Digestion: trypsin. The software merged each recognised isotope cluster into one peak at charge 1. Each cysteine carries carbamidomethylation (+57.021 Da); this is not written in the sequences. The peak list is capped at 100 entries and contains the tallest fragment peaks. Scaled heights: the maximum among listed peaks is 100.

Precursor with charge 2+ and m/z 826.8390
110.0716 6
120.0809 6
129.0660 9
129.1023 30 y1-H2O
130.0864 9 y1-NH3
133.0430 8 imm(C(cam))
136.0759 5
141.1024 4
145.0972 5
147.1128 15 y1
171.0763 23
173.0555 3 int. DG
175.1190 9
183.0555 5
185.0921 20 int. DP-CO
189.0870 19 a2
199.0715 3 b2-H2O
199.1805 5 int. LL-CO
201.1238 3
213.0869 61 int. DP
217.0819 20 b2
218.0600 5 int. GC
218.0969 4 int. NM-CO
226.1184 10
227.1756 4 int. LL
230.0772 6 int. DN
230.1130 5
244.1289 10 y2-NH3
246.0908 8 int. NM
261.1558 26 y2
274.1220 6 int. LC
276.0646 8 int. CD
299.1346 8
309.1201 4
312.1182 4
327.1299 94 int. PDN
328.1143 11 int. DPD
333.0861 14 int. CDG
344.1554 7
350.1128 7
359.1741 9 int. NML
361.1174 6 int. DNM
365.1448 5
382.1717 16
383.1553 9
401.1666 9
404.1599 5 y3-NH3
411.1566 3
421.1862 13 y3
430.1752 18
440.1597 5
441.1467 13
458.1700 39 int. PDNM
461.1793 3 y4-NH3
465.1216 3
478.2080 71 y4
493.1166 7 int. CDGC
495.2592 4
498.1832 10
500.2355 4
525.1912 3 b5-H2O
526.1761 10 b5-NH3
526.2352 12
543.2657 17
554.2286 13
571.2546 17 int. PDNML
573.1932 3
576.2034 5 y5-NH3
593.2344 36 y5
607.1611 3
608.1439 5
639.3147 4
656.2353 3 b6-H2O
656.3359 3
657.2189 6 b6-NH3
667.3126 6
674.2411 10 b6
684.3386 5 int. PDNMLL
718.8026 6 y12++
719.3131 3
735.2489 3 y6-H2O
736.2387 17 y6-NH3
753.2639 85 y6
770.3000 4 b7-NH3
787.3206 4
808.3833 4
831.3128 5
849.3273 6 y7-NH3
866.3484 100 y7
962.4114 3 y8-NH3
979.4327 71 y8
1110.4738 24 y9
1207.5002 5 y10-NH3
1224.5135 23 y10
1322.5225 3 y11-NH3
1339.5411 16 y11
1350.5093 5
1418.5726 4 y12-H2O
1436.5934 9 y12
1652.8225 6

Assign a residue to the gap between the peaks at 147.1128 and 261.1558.
A gap of 114.0430 fits asparagine (N), residue mass 114.0429.

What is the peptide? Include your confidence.
TDPDNMLLCDGCNK (99%)

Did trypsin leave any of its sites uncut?
There are none.

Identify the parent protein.
Bromodomain adjacent to zinc finger domain protein 1A (SFRICE_001954, A0A2H1VPS5, Spodoptera frugiperda), residues 1101 to 1114; number of other genes with the same peptide: 3.

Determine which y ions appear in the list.
y1, y2, y3, y4, y5, y6, y7, y8, y9, y10, y11 and y12.